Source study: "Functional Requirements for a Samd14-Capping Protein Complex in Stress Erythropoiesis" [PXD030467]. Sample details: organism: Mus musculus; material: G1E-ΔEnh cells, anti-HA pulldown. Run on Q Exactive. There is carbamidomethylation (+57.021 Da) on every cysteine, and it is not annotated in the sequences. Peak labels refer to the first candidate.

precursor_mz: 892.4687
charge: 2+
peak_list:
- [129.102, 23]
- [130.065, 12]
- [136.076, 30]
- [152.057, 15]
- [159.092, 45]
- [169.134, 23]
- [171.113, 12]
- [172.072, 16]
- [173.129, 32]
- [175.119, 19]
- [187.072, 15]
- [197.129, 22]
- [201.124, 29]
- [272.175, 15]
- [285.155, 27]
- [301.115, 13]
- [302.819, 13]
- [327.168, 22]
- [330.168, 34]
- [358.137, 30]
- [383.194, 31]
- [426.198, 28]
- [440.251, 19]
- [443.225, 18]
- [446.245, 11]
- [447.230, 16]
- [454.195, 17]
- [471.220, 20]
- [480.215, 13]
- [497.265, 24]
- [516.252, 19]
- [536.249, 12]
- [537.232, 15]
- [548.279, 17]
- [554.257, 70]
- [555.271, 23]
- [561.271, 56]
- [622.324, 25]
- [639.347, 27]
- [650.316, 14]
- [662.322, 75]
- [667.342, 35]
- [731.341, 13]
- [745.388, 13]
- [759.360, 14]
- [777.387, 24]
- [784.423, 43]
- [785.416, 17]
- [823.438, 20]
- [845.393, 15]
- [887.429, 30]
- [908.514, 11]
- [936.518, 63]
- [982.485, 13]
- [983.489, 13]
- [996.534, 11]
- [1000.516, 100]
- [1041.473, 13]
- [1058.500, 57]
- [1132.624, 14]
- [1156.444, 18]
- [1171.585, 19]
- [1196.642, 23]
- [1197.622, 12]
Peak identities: nothing assigned
Peptide: no confident match